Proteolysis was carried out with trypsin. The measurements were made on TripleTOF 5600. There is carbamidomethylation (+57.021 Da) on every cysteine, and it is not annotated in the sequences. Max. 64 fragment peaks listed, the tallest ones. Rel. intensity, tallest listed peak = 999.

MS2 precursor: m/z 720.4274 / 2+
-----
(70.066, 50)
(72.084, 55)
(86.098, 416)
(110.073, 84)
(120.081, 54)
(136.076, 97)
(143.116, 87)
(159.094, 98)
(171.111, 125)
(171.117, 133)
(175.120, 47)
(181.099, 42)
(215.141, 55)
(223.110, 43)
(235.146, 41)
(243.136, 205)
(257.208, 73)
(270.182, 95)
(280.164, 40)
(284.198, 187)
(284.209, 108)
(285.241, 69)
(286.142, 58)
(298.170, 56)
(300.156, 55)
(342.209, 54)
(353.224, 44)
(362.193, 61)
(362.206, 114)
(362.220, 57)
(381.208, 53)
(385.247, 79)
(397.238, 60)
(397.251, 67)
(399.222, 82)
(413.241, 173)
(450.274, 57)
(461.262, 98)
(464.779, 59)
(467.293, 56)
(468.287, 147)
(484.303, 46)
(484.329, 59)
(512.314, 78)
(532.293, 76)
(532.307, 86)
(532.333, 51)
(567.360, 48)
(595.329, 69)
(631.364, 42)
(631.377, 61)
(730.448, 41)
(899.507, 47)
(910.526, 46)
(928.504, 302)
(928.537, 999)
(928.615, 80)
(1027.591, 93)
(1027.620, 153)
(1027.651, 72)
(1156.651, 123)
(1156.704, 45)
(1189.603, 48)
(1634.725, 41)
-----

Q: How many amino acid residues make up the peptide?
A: 14 residues long.

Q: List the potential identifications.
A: GLLEVPTVVAVSQK [high]

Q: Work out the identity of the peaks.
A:
928.54	y9
86.10	immonium L/I
243.14	internal LE
284.20	b3
413.24	b4
1027.62	y10
468.29	internal PTVVA
171.11	b2
1156.65	y11
362.21	y3
270.18	internal VVA
143.12	a2
532.31	y5
385.25	a4
512.31	b5
631.38	y6
464.78	y9++
215.14	internal LE-CO
70.07	immonium P
910.53	y9-H2O
730.45	y7